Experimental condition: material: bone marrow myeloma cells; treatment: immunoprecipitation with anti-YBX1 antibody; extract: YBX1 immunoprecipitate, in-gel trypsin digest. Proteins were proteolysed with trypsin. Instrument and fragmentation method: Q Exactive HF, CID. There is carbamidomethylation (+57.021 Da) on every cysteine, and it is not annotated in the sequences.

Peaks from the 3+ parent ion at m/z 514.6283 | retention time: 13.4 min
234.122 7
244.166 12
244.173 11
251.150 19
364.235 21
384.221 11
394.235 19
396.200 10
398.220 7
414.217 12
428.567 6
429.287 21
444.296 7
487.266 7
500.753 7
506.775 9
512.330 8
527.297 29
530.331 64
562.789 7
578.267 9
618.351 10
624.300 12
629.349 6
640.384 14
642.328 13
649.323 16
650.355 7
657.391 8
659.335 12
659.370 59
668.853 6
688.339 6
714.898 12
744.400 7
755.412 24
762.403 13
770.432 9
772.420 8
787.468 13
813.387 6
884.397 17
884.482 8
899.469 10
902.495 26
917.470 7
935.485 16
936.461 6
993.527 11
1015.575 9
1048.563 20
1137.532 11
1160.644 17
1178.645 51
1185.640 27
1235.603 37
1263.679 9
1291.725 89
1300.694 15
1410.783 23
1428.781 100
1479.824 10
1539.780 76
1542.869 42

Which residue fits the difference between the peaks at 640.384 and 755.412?
The gap amounts to 115.028; the matching residue is aspartate (D) at residue mass 115.027.

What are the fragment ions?
244.166 y2, 429.287 y4, 530.331 y5, 659.370 y6, 787.468 y7, 394.235 y7++, 902.495 y8, 1015.575 y9, 1178.645 y10, 1291.725 y11, 1428.781 y12, 714.898 y12++, 251.150 b2, 364.235 b3, 527.297 b4, 640.384 b5, 755.412 b6, 506.775 b8++, 770.432 y7-NH3, 884.482 y8-H2O, 1160.644 y10-H2O, 1410.783 y12-H2O, 384.221 internal TGKP, 414.217 internal HIY

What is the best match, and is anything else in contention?
IHIYLDKETGKPK 99%